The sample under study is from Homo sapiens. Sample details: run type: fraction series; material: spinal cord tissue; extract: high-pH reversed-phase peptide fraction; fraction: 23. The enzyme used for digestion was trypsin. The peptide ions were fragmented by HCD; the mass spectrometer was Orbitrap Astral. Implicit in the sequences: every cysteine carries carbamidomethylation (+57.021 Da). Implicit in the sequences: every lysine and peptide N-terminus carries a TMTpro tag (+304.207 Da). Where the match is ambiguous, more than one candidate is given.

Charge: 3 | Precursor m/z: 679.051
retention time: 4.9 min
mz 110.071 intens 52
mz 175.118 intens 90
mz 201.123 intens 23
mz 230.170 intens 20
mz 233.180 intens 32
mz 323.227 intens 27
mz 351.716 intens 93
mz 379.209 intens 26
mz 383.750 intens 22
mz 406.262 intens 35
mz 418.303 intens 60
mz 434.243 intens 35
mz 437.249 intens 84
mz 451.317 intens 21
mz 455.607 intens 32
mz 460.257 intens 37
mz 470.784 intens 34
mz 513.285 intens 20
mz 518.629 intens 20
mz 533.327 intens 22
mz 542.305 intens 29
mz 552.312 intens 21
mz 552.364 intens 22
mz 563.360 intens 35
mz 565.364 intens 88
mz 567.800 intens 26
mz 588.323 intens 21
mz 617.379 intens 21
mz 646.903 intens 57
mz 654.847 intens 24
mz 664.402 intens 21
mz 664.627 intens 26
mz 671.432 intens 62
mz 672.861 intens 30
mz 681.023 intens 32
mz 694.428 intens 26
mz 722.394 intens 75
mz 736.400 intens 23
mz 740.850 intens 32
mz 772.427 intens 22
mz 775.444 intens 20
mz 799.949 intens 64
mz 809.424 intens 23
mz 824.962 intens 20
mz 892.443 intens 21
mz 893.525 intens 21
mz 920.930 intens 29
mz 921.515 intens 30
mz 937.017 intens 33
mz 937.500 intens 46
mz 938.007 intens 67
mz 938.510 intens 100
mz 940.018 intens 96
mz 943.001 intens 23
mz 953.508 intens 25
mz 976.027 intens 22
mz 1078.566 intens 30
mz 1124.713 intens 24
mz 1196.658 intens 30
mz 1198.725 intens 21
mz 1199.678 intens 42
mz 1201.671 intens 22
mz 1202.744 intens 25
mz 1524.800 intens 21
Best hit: LFHVRPVTQTDVYR [0.90]
Molecular formula: C87[13C]7H148N24[15N]2O24 | Monoisotopic mass: 2034.1335 Da | Matched intensity: 23% | Bond coverage: 5 of 13 | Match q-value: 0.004 | Protein: Rho-associated protein kinase 2 (ROCK2, O75116) | Taxon: Homo sapiens
Identified fragments: H immonium at 110.071; y1 at 175.118; b3²⁺ at 351.716; y3 at 437.249; b5-NH3²⁺ at 470.784; b2 at 565.364; b11²⁺ at 799.949; y13²⁺ at 809.424